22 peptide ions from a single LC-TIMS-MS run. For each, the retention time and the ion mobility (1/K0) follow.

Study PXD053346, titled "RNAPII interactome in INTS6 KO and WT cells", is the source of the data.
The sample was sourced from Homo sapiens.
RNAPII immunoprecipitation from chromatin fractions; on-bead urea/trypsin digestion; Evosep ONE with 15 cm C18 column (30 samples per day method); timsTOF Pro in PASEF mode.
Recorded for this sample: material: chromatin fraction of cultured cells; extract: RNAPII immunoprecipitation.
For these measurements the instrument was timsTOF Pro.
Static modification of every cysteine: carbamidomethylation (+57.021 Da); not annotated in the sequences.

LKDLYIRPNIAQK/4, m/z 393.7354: 17.9 min, 1/K0 0.739
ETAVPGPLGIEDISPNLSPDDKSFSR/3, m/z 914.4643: 33.5 min, 1/K0 1.041
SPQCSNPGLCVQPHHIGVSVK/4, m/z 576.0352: 17.4 min, 1/K0 0.866
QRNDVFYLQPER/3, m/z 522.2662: 21.1 min, 1/K0 0.787
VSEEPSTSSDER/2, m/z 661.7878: 7.1 min, 1/K0 0.875
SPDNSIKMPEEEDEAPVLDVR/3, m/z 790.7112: 26.7 min, 1/K0 0.892
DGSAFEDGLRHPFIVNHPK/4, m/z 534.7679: 22.7 min, 1/K0 0.800
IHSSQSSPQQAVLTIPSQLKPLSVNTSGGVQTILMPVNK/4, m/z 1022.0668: 37.1 min, 1/K0 1.025
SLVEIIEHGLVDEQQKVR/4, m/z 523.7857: 36.3 min, 1/K0 0.788
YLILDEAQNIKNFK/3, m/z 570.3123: 30.3 min, 1/K0 0.864
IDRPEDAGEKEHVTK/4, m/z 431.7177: 7.0 min, 1/K0 0.751
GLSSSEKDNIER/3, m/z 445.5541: 8.8 min, 1/K0 0.740
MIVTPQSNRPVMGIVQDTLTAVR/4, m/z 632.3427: 36.0 min, 1/K0 0.896
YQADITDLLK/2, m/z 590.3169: 31.5 min, 1/K0 0.921
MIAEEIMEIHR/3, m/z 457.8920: 26.8 min, 1/K0 0.755
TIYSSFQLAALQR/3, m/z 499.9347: 32.3 min, 1/K0 0.803
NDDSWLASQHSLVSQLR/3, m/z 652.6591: 29.1 min, 1/K0 0.854
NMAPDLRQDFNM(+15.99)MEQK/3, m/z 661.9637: 24.9 min, 1/K0 0.827
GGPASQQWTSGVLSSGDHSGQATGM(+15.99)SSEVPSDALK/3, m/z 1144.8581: 25.2 min, 1/K0 1.133
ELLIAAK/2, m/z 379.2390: 19.1 min, 1/K0 0.727
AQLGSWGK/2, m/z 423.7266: 16.2 min, 1/K0 0.760
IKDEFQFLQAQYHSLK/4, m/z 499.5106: 27.8 min, 1/K0 0.819